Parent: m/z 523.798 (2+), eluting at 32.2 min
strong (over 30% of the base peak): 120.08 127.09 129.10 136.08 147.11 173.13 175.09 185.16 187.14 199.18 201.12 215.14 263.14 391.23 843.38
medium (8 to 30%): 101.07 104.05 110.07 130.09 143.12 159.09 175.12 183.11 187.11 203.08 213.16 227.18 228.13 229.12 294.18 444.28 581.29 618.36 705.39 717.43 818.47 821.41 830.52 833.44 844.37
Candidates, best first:
1. EVLSVQPFK (high)
Cleavages seen: 6 of 8
Neutral mass: 1045.581 Da
Order not shown by the fragments: E1-V2, V5-Q6
Assignments: 101.07 is imm. Q | 120.08 is imm. F | 129.10 is y1-18 | 130.09 is y1-17 | 147.11 is y1 | 201.12 is a2 | 229.12 is b2 | 294.18 is y2 | 391.23 is y3 | 618.36 is y5 | 705.39 is y6 | 818.47 is y7

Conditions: organism=Arabidopsis thaliana. Sample details: material: anthers; time: flower stage 12-15; genotype: QQS overexpression (35S:QQS-GFP); extract: anti-GFP immunoprecipitation. Digestion: trypsin. These are HCD spectra acquired on LTQ.